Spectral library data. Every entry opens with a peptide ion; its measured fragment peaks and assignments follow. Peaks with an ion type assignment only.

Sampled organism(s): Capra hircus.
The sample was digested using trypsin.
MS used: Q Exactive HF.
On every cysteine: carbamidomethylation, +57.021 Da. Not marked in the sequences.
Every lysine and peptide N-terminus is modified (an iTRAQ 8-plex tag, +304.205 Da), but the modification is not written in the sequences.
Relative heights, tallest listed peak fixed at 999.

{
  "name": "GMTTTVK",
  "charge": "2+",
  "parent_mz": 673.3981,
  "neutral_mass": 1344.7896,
  "mass": [104.053, 305.211, 362.230, 451.315, 465.277, 493.271, 550.388, 566.323, 576.308, 594.320, 651.447, 667.374, 677.356, 695.367, 768.419, 778.403, 796.418, 853.527, 867.490, 877.473, 895.478],
  "intensity": [61, 235, 999, 769, 442, 618, 170, 120, 182, 373, 165, 73, 232, 235, 75, 525, 390, 108, 108, 229, 229],
  "assignment": ["imm M", "whole tag", "b1", "y1", "a2", "b2", "y2", "a3", "b3-H2O", "b3", "y3", "a4", "b4-H2O", "b4", "a5", "b5-H2O", "b5", "y5", "a6", "b6-H2O", "b6"]
}
Assignment confidence: high, 99%

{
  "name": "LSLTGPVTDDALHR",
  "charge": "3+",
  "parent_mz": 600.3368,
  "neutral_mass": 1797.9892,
  "mass": [110.071, 127.087, 155.081, 158.093, 169.133, 175.119, 197.129, 254.151, 295.151, 312.178, 332.111, 390.300, 403.145, 418.292, 425.263, 477.332, 487.314, 496.299, 505.324, 512.266, 590.415, 611.326, 618.407, 701.442, 719.452, 726.354, 758.468, 776.480, 810.380, 827.401, 908.456, 926.469, 1023.523, 1080.553, 1181.578],
  "intensity": [493, 362, 418, 75, 644, 667, 240, 95, 204, 198, 64, 101, 72, 820, 107, 83, 637, 712, 909, 61, 175, 552, 300, 138, 166, 358, 208, 481, 81, 999, 61, 313, 218, 136, 59],
  "assignment": ["imm H", "internal GP-CO", "internal GP", "y1-NH3", "internal PV-CO", "y1", "internal PV", "internal GPV", "y2-NH3", "y2", "internal TDD", "a1", "internal TDDA", "b1", "y3", "a2", "b2-H2O", "y4", "b2", "y9²⁺", "a3", "y5", "b3", "b4-H2O", "b4", "y6", "b5-H2O", "b5", "y7-NH3", "y7", "y8-H2O", "y8", "y9", "y10", "y11"]
}
Assignment confidence: high, 99%

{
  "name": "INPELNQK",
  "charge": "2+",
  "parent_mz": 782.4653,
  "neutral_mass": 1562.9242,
  "mass": [340.187, 341.144, 356.194, 390.298, 418.293, 451.315, 504.343, 532.336, 562.347, 579.375, 629.385, 693.420, 758.431, 806.499, 843.525, 871.521, 985.559, 1032.599, 1113.623, 1129.614, 1146.647],
  "intensity": [95, 68, 47, 235, 874, 416, 138, 999, 107, 153, 79, 232, 297, 182, 48, 110, 97, 353, 52, 69, 165],
  "assignment": ["internal PEL", "internal NPE", "internal LNQ", "a1", "b1", "y1", "a2", "b2", "y2-NH3", "y2", "b3", "y3", "b4", "y4", "a5", "b5", "b6", "y6", "b7", "y7-NH3", "y7"]
}
Assignment confidence: high, 99%